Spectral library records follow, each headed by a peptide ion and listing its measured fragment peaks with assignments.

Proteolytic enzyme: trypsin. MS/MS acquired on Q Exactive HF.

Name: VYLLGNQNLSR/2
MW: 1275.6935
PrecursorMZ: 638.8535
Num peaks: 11
175.117 10 y1+
199.180 8
235.143 89 a2+
263.138 93 b2+
331.197 9
376.222 36 b3+
737.323 13
788.400 100 y7+
901.483 77 y8+
1014.570 36 y9+
1015.557 14 b9+
Assignment confidence: very high

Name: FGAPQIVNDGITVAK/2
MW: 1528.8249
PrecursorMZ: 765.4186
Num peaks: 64
177.102 5 a2+
198.123 13 int(PQ-CO)
200.138 4 y2-H2O+
201.122 1 y2-NH3+
205.096 37 b2+
214.155 4 int(QI-CO)
218.149 24 y2+
226.118 100 int(PQ)
231.113 1
242.148 3 int(QI)
243.145 6
272.160 2 int(GIT)
276.134 8 b3+
287.097 3 int(NDG)
294.180 2
297.155 4 int(APQ)
311.206 6
317.218 9 y3+
339.201 39 int(PQI)
345.194 1
354.175 3 int(GAPQ)
373.186 3 b4+
390.211 3
400.179 2 int(NDGI)
410.233 1
418.265 23 y4+
438.271 12 int(PQIV)
460.746 4
468.250 1
469.200 1
469.750 1
473.249 3 a5+
483.223 4
484.218 4 b5-NH3+
499.253 1
501.242 8 b5+
552.312 2 int(PQIVN)
565.261 3
570.322 5 y11-H2O++
582.284 6
583.279 4
586.333 6 a6+
588.370 26 y6+
600.303 2
614.325 4 b6+
619.340 15 y12-NH3++
627.853 37 y12++
667.337 5 int(PQIVND)
668.349 3
681.352 3
699.367 3
703.394 9 y7+
707.336 2
800.415 2 y8-NH3+
817.439 32 y8+
837.442 1
916.506 55 y9+
920.485 3
921.470 2
938.494 1
1029.591 51 y10+
1140.625 8 y11-NH3+
1157.647 10 y11+
1254.707 15 y12+
Assignment confidence: high

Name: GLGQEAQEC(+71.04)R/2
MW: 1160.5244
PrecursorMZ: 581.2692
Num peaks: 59
155.082 1
158.092 8 y1-NH3+
166.015 1
169.060 16
171.113 47 b2+
175.119 18 y1+
183.076 2
186.087 34 int(GQ)
186.103 2
193.098 3
210.124 3 b3-H2O+
213.086 2
228.134 8 b3+
240.097 3 int(QE-H2O)
241.081 8
245.160 11
254.148 2
258.109 4 int(QE)
270.108 2
293.161 2
294.143 2
298.103 11
299.170 2 int(LGQ)
311.134 3 int(QEA-H2O)
315.129 11 int(GQE)
321.156 3
328.166 2
329.146 7 int(QEA)
330.642 2 y5-NH3++
332.138 9 y2-NH3+
339.162 4
349.164 48 y2+
349.204 3
351.162 3
356.193 3 b4+
369.142 2
383.193 2
422.207 2
450.198 11
458.700 18 y7-H2O++
460.195 3 y3-H2O+
461.184 3 y3-NH3+
470.677 2
478.208 30 y3+
478.697 4
485.235 2 b5+
487.704 3 y8-NH3++
588.258 3 y4-H2O+
589.234 12 y4-NH3+
590.246 2
606.265 47 y4+
660.274 4 y5-NH3+
677.302 100 y5+
788.330 17 y6-H2O+
806.345 89 y6+
917.383 6 y7-NH3+
934.409 11 y7+
974.397 12 y8-NH3+
991.424 62 y8+
Assignment confidence: high